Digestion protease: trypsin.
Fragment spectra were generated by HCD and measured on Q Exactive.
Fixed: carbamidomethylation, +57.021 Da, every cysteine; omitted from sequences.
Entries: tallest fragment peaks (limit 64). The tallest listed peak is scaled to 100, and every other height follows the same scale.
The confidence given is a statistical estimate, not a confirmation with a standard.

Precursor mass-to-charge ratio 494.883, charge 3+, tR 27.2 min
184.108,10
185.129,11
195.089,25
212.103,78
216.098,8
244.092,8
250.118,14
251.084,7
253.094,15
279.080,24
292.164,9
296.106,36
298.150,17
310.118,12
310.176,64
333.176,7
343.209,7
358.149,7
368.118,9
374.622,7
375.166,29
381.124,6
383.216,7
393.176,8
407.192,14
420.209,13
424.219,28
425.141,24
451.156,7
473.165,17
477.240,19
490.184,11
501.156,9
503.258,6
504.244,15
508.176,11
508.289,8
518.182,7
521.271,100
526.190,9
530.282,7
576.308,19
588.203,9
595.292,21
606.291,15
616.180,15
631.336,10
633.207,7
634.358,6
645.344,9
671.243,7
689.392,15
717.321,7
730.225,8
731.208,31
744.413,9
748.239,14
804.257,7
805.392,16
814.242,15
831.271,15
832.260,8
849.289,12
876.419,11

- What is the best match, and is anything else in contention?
  CYGHDDTLPNYK [almost certain]

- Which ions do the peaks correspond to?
  310.176 → y2
424.219 → y3
521.271 → y4
634.358 → y5
381.124 → b3
518.182 → b4
633.207 → b5
748.239 → b6
374.622 → b6++
849.289 → b7
425.141 → b7++
292.164 → y2-H2O
407.192 → y3-NH3
503.258 → y4-H2O
504.244 → y4-NH3
730.225 → b6-H2O
831.271 → b7-H2O
296.106 → a2
490.184 → a4
358.149 → int. YGH
368.118 → int. HDD
375.166 → int. PNY
Apparently also in the isolation window: RSVHDVVLVGGSTR (3+, m/z 494.61): b3 343.209, y5 477.240, y6 576.308, b5 595.292, y7 689.392